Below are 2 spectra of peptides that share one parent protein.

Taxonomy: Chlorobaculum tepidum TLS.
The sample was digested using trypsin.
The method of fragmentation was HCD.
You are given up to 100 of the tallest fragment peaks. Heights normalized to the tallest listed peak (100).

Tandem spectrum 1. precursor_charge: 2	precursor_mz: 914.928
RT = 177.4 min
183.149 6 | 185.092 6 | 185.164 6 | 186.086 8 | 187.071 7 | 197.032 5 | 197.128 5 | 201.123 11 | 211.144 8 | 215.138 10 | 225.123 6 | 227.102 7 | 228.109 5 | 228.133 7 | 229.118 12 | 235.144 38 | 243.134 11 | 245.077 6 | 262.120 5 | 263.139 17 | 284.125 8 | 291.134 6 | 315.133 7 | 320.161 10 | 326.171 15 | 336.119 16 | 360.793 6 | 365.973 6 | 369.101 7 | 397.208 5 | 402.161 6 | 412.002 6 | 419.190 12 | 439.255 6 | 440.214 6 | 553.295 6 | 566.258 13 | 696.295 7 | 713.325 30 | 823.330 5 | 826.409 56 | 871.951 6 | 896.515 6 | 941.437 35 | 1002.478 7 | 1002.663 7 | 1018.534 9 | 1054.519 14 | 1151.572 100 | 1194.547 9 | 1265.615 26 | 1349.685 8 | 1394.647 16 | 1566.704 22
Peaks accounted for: y3 419.190, y4 566.258, y5 713.325, y6 826.409, y7 941.437, y8 1054.519, y9 1151.572, y10 1265.615, y11 1394.647, y13 1566.704, b2 263.139, b3 320.161, y2-H2O 245.077, y3-NH3 402.161, y5-NH3 696.295, a2 235.144, internal-PL-CO 183.149, internal-LD-CO 201.123, internal-PL 211.144, internal-LD 229.118, internal-PLD 326.171, internal-YGD 336.119, internal-PLDI 439.255, internal-NPLD 440.214
Best candidate: VYGDENPLDIFFRED
Probability: 90%

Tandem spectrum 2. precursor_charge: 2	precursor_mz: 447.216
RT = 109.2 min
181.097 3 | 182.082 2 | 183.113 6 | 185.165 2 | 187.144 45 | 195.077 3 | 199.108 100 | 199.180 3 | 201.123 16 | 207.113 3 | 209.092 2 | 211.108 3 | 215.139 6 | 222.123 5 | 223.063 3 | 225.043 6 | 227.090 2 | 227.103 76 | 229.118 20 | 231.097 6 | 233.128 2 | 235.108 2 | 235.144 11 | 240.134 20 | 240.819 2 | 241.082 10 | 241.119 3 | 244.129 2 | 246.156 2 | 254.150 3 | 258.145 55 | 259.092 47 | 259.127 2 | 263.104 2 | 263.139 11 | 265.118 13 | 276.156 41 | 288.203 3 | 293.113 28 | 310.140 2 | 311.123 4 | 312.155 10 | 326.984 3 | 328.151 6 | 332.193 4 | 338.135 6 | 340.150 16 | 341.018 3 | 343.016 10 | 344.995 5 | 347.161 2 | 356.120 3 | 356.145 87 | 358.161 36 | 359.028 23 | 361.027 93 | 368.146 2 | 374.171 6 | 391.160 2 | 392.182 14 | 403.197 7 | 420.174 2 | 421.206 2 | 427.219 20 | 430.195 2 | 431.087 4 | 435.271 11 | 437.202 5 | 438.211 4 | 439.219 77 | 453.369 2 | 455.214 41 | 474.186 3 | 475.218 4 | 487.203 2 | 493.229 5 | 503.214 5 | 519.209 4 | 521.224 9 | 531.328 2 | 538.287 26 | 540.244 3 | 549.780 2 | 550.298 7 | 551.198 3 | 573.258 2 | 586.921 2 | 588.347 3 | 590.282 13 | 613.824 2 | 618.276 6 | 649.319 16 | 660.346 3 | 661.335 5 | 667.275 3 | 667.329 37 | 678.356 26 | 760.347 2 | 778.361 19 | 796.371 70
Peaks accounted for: y2 276.156, y3 439.219, y4 538.287, y5 667.329, y6 796.371, b2 227.103, b3 356.145, b4 455.214, b5 618.276, y2-H2O 258.145, y2-NH3 259.127, y3-H2O 421.206, y5-H2O 649.319, y6-H2O 778.361, b2-H2O 209.092, b3-H2O 338.135, b4-H2O 437.202, a2 199.108, a3 328.151, a4 427.219, a5 590.282, p-H2O^2 438.211, internal-EV-CO 201.123, internal-EV-H2O 211.108, internal-EV 229.118, internal-EE-CO 231.097, internal-VY-CO 235.144, internal-EE-H2O 241.082, internal-EE 259.092, internal-VY 263.139, internal-YE-CO 265.118, internal-YE 293.113, internal-EEV-H2O 340.150, internal-EEV 358.161, internal-EVY-H2O 374.171, internal-EVY 392.182, internal-EEVY 521.224
Best candidate: PEEVYEK
Probability: 98%

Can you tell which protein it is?
arsenite-transporting ATPase (CT0980, Q8KDR5).

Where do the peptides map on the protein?
PEEVYEK (184-190), VYGDENPLDIFFRED (305-319).

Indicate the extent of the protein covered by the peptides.
6% of the sequence (22 out of 395 residues).